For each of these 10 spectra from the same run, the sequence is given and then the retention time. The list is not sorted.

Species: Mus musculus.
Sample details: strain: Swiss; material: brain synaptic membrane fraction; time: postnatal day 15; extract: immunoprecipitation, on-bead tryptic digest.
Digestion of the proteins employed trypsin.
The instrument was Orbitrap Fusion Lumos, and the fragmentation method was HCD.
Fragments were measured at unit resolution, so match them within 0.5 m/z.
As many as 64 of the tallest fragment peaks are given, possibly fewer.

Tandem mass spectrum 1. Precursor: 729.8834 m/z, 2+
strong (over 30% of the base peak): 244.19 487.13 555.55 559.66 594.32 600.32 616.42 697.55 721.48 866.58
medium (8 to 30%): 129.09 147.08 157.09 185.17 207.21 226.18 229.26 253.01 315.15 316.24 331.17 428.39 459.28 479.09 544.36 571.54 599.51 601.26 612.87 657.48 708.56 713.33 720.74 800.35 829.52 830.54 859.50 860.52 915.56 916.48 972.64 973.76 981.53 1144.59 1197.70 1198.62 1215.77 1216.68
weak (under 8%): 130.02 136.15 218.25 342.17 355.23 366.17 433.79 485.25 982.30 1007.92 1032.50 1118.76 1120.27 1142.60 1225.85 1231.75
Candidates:
1) SFDHLISDTKAPK [almost certain]
Interpreted peaks: y1-H2O = 129.09, y1 = 147.08, a2 = 207.21, y2-H2O = 226.18, y2 = 244.19, y3 = 315.15, a4 = 459.28, b4 = 487.13, y5 = 544.36, y10++ = 555.55, b5 = 600.32, b5 isotope = 601.26, y11++ = 612.87, b6 = 713.33, prec-H2O++ = 720.74, b7 = 800.35, y8 = 859.50, b8 = 915.56, y9 = 972.64, y9 isotope = 973.76, b10 = 1144.59, b11-H2O = 1197.70
RT: 28.4 min

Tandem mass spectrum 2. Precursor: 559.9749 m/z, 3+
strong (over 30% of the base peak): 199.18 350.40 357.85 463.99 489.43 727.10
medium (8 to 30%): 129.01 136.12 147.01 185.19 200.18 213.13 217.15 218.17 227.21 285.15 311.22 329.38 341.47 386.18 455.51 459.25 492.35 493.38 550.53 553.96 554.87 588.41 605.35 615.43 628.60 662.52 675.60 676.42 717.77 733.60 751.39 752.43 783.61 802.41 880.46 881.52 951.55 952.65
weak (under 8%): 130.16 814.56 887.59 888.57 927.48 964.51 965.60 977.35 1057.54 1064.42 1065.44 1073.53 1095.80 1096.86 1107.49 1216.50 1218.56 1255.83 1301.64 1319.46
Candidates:
1) KDKEIIAEYEAQIK [almost certain]
Interpreted peaks: y1-H2O = 129.01, Imm-Y = 136.12, y1 = 147.01, y4 = 459.25, b8++ = 463.99, prec-H2O+++ = 553.96, y5 = 588.41, y12++ = 717.77, y6 = 751.39, y6 isotope = 752.43, y7 = 880.46, y7 isotope = 881.52, b8 = 927.48, y8 = 951.55, y9 = 1064.42
RT: 35.4 min

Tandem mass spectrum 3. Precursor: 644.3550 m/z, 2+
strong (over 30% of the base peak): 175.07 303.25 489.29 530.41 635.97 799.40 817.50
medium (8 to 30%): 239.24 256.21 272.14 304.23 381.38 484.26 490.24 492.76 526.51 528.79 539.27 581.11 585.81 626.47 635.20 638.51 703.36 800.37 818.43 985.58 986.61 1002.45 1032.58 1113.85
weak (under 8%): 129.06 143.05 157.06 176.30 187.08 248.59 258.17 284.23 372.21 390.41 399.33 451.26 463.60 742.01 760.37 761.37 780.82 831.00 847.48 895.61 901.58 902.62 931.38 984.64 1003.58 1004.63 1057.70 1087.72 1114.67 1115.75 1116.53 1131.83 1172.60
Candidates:
1) RVTQKEELER [almost certain]
Interpreted peaks: a1 = 129.06, y1-H2O = 157.06, y1 = 175.07, b2-NH3 = 239.24, b2 = 256.21, y3-H2O = 399.33, b8++ = 492.76, prec-H2O++ = 635.20, y7 = 931.38, b8 = 984.64, y8 = 1032.58
RT: 18.4 min

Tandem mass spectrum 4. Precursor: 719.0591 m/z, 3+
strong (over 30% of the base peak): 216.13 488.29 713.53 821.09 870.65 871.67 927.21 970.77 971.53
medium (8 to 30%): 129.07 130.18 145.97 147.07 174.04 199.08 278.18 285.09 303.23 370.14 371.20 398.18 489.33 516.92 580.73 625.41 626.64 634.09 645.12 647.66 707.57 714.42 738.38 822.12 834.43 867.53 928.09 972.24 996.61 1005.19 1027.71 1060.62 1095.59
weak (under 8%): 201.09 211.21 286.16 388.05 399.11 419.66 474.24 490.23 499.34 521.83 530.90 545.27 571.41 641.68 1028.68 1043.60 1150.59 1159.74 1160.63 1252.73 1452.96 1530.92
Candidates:
1) TNSLVFRELVEELHPLMK [almost certain]
Interpreted peaks: y1-H2O = 129.07, y1 = 147.07, b2-NH3 = 199.08, b2 = 216.13, y2 = 278.18, b3-H2O = 285.09, b3 = 303.23, b8++ = 474.24, y4 = 488.29, y4 isotope = 489.33, b9-H2O++ = 521.83, b9++ = 530.90, b10-H2O++ = 571.41, y14+++ or b10++ = 580.73, y5 = 625.41, b11++ = 645.12, y16+++ = 647.66, y6 = 738.38, y13++ = 821.09, b14++ = 834.43, y7 = 867.53, y14++ = 870.65, y15++ = 927.21, y16++ = 970.77, y8 = 996.61, b17++ = 1005.19, y17++ = 1027.71, b9-NH3 = 1043.60, b9 = 1060.62, y9 = 1095.59, b10 = 1159.74, b10 isotope = 1160.63, b13 = 1530.92
RT: 79.2 min

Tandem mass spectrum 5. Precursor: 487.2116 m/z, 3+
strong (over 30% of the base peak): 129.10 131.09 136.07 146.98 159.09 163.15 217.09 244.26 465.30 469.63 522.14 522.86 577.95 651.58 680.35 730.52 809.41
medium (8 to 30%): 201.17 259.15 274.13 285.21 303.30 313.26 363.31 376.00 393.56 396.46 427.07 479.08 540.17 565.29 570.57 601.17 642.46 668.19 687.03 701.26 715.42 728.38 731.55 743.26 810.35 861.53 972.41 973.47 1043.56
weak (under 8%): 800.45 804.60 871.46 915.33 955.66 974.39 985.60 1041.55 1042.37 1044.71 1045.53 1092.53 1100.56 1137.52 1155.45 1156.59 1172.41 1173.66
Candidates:
1) SAEEAYEDMMRK [almost certain]
Interpreted peaks: y1-H2O = 129.10, a2 = 131.09, Imm-Y = 136.07, y1 = 146.98, b2 = 159.09, y2-H2O = 285.21, y2 = 303.30, y8++ = 522.14, y4 = 565.29, y10-H2O++ = 642.46, y10++ = 651.58, y5 = 680.35, y11++ = 687.03, y6 = 809.41, y6 isotope = 810.35, y7 = 972.41, y8 = 1043.56, y9 = 1172.41
RT: 33.3 min

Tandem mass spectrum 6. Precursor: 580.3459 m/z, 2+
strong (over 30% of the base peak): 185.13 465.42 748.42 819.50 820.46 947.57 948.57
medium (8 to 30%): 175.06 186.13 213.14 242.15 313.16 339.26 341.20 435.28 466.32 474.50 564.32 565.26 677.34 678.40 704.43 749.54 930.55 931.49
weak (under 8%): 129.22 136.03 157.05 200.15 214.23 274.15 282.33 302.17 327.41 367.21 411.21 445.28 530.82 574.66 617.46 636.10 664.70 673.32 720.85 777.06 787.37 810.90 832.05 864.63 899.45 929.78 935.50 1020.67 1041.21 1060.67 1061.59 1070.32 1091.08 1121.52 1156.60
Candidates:
1) VLQAALEFIR [almost certain]
Interpreted peaks: y1-H2O = 157.05, y1 = 175.06, a2 = 185.13, b2 = 213.14, a3 = 313.16, y5++ = 339.26, b3 = 341.20, y3 = 435.28, y8-H2O++ = 465.42, y8++ = 474.50, y9++ = 530.82, y4 = 564.32, y4 isotope = 565.26, y5 = 677.34, y5 isotope = 678.40, y6 = 748.42, y6 isotope = 749.54, y7 = 819.50, y8-NH3 = 930.55, y8-NH3 isotope = 931.49, y8 = 947.57, y8 isotope = 948.57, y9 = 1060.67
RT: 68.9 min

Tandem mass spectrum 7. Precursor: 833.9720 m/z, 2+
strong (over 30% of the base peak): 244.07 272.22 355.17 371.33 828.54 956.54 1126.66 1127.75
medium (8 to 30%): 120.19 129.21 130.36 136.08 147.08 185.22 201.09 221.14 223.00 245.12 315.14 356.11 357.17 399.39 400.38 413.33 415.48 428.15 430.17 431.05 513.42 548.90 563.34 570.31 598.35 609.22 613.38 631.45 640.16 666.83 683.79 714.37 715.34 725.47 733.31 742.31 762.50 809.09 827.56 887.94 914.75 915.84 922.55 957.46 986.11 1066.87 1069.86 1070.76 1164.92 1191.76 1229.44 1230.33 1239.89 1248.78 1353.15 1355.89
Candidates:
1) IAQDLGLELTELVPR [almost certain]
Interpreted peaks: b2 = 185.22, y2 = 272.22, y3 = 371.33, b4 = 428.15, a5 = 513.42, a6 = 570.31, b6 = 598.35, y5 = 613.38, y6 = 714.37, y7 = 827.56, y8 = 956.54, y8 isotope = 957.46, y10 = 1126.66, y10 isotope = 1127.75, y11 = 1239.89
RT: 94.5 min

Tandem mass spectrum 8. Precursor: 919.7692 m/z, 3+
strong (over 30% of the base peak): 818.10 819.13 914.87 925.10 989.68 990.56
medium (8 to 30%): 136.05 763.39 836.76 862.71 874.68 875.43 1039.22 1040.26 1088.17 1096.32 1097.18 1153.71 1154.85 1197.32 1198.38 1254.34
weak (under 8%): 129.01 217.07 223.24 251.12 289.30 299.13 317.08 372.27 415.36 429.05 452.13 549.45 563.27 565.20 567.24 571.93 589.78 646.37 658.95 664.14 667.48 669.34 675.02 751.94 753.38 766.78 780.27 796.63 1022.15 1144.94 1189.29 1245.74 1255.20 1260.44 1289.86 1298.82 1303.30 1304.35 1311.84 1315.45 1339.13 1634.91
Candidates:
1) YSNSDNVETIPNSGHMEEPRKPQK [almost certain]
Interpreted peaks: Imm-Y = 136.05, a2 = 223.24, b2 = 251.12, y3 = 372.27, b4 = 452.13, b5 = 567.24, y9++ = 571.93, b12-H2O++ = 658.95, b6-NH3 = 664.14, y6 = 753.38, b7-NH3 or y20-H2O+++ = 763.39, b7 = 780.27, y14++ = 818.10, y22+++ = 836.76, y15++ = 874.68, y16++ = 925.10, y17++ = 989.68, y18++ = 1039.22, y19++ = 1096.32, y20++ = 1153.71, y21++ = 1197.32, y22++ = 1254.34, y14 = 1634.91
RT: 24.3 min

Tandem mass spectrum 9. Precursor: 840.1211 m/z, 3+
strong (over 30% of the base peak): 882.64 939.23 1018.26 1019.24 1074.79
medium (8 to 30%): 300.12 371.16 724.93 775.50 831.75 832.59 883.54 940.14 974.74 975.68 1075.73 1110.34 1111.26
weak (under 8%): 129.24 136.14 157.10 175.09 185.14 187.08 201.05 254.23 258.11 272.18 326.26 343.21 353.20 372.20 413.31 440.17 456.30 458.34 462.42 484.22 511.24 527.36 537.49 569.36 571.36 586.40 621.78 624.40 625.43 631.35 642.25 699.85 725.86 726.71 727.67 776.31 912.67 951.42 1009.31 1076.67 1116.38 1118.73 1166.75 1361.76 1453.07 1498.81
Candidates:
1) ADLAISAITITPERESVVDFSKR [almost certain]
Interpreted peaks: y1-H2O = 157.10, y1 = 175.09, b2 = 187.08, a3 = 272.18, b3 = 300.12, a4 = 343.21, b4-H2O = 353.20, b4 = 371.16, a5 = 456.30, b5 = 484.22, y4 = 537.49, b6 = 571.36, b7-H2O = 624.40, b7 = 642.25, y12++ = 724.93, y13++ = 775.50, y14++ = 831.75, y15++ = 882.64, y16++ = 939.23, y17++ = 974.74, y18++ = 1018.26, y19++ = 1074.79, y20++ = 1110.34, y21++ = 1166.75
RT: 68.3 min

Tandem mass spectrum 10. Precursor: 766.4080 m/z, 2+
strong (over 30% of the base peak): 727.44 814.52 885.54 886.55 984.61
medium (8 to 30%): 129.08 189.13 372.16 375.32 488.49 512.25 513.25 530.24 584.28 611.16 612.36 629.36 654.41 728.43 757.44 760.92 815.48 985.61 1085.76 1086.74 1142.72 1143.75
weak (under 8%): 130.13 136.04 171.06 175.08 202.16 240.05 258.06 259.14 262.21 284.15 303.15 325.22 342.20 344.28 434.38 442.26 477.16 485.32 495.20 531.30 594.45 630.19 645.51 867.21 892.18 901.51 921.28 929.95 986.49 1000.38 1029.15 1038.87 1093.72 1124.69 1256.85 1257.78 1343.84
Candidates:
1) STSNGTVASPAALLSR [almost certain]
Interpreted peaks: b2-H2O = 171.06, y1 = 175.08, b2 = 189.13, b3-H2O = 258.06, y2 = 262.21, b4-H2O = 372.16, y3 = 375.32, y4 = 488.49, b6-H2O = 530.24, y6-H2O = 612.36, b7-H2O = 629.36, y7 = 727.44, y7 isotope = 728.43, prec-H2O++ = 757.44, y8 = 814.52, y8 isotope = 815.48, y9 = 885.54, y9 isotope = 886.55, y10 = 984.61, y10 isotope = 985.61, y11 = 1085.76, y11 isotope = 1086.74, y12-H2O = 1124.69, y12 = 1142.72, y12 isotope = 1143.75, y13 = 1256.85, y14 = 1343.84
RT: 50.1 min